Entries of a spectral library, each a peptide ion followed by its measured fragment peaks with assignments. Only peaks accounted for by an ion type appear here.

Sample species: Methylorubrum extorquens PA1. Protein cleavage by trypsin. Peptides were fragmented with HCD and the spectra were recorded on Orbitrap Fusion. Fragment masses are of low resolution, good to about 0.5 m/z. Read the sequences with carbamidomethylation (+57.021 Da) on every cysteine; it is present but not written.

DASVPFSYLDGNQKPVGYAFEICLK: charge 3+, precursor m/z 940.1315
m=159.07;h=218 = a2
m=187.07;h=321 = b2
m=256.05;h=999 = b3-H2O
m=274.02;h=452 = b3
m=355.13;h=544 = b4-H2O
m=662.50;h=223 = y5
m=713.38;h=189 = y12^2
m=816.37;h=625 = y21^3
m=976.87;h=165 = y17^2
m=1043.56;h=106 = y8
m=1100.40;h=126 = y9
m=1101.75;h=356 = y19^2
m=1223.93;h=729 = y21^2
m=1296.86;h=184 = y11
Reliability: 99%